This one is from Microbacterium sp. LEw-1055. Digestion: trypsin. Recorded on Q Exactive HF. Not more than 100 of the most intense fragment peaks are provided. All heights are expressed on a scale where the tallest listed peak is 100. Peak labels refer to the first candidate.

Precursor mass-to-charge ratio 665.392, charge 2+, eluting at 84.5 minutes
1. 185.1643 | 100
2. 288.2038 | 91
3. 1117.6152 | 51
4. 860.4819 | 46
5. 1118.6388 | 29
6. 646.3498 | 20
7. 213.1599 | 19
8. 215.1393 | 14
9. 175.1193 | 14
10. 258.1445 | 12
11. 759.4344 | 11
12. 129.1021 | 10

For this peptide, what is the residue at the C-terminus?
It is arginine (R).

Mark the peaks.
y1+ +R 175.1193, y2+ +L 288.2038, y6+ 646.3498, y7+ +L 759.4344, y8+ +T 860.4819, y11+ +SGI 1117.6152, b2+ +LV 213.1599, a2+ 185.1643, int(IT) 215.1393, int(SGI) 258.1445

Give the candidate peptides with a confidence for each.
1. LVSGITLATADLR, 99%

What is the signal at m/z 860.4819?
m/z 860.4819 is due to y8+, that is, the last 8 residues (TLATADLR), charge 1+.

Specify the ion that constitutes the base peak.
Identity of m/z 185.1643: a2+ - the first 2 residues (LV), charge 1+, minus CO.

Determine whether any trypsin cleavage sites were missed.
Missed sites: 0.